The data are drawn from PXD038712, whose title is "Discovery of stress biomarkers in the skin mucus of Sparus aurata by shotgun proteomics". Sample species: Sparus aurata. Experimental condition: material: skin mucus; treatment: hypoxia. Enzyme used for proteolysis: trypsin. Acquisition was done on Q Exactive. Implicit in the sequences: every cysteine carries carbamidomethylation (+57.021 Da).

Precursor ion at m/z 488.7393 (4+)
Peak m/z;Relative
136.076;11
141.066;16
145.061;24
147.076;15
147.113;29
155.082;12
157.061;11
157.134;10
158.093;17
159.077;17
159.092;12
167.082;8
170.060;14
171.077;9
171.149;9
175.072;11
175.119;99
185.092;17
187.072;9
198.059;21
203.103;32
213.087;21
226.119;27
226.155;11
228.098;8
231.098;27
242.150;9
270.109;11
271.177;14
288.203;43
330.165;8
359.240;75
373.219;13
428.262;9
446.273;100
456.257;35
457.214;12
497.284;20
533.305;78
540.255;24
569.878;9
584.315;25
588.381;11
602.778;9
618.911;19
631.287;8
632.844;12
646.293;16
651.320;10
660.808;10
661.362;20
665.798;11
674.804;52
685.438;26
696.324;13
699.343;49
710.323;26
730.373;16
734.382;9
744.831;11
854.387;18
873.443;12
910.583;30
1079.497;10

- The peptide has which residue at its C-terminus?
  Residue: arginine (R).

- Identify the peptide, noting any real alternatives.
  SGSSNQHRPQPDGASSALR 99%

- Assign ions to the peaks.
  {"AS-H2O internal": 141.066, "b2": 145.061, "SS-CO internal": 147.076, "SS-H2O internal": 157.061, "y1-NH3": 158.093, "AS internal": 159.077, "SS internal": 175.072, "y1": 175.119, "PD-CO internal": 185.092, "PD internal": 213.087, "PQ internal": 226.119, "PDG internal": 270.109, "y2-NH3": 271.177, "y2": 288.203, "y3": 359.240, "y4-H2O": 428.262, "y4": 446.273, "y5": 533.305, "b10^2+": 540.255, "b12^2+": 646.293, "parent^3+": 651.320, "y7": 661.362, "b13-H2O^2+": 665.798, "b13^2+": 674.804, "b14^2+": 710.323, "b15-H2O^2+": 744.831, "b8": 854.387, "y9": 873.443, "b10": 1079.497}

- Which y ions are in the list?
  y1, y2, y3, y4, y5, y7 and y9.

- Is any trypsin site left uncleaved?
  No missed sites.

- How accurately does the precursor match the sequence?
  Calculated m/z 488.7387 implies an error of +1.3 ppm.